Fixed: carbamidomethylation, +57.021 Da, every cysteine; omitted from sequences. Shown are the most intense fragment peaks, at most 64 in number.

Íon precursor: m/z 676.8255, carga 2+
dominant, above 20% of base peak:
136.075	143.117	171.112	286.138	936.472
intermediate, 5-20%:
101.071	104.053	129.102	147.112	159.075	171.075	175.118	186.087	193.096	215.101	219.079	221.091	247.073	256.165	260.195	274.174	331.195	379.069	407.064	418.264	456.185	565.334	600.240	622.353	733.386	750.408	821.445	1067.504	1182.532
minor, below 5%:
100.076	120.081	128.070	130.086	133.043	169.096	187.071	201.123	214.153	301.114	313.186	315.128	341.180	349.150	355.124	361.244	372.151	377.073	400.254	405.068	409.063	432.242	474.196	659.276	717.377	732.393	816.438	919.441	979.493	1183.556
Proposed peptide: AVDMN[Deamidated]AQGFGTLK
Probability correct: 0.99
Chemical formula: C58H93N15O20S
Explained intensity: 68%
Bond coverage: 11 of 12
Source protein: Putative nitrite oxidoreductase, membrane subunit (NITMOv2_0740, A0A0K2G877)
Location: 154-166
Protein's organism: Nitrospira moscoviensis
Residues the ladder does not order: A1-V2
Marked peaks:
- y1, 147.112
- y2, 260.195
- y3, 361.244
- y4, 418.264
- y5, 565.334
- y6, 622.353
- y7, 750.408
- y8, 821.445
- y9, 936.472
- y10, 1067.504
- y11, 1182.532
- b2, 171.112
- b3, 286.138
- y1-18, 129.102
- y1-17, 130.086
- y4-18, 400.254
- y7-18, 732.393
- y7-17, 733.386
- y9-17, 919.441
- a2, 143.117
- int. GT, 159.075
- int. QG, 186.087
- int. N[Deamidated]A, 187.071
- int. VD, 215.101
- int. DM-28, 219.079
- int. DM, 247.073
- int. N[Deamidated]AQ, 315.128
- int. N[Deamidated]AQG, 372.151
- imm Q, 101.071
- imm M, 104.053
- imm F, 120.081

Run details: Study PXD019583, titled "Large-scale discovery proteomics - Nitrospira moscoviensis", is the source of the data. The sample is from Nitrospira moscoviensis. Recorded for this sample: run type: fraction series; strain: M-1; genome: NZ_CP011801.1; material: cells; medium: NOB mineral salts medium with nitrite; setting: membrane bioreactor, steady state; extract: soluble protein fraction, high pH reversed-phase fractionated; fraction: high pH fraction 4. The sample was digested using trypsin. Instrument used: Q Exactive.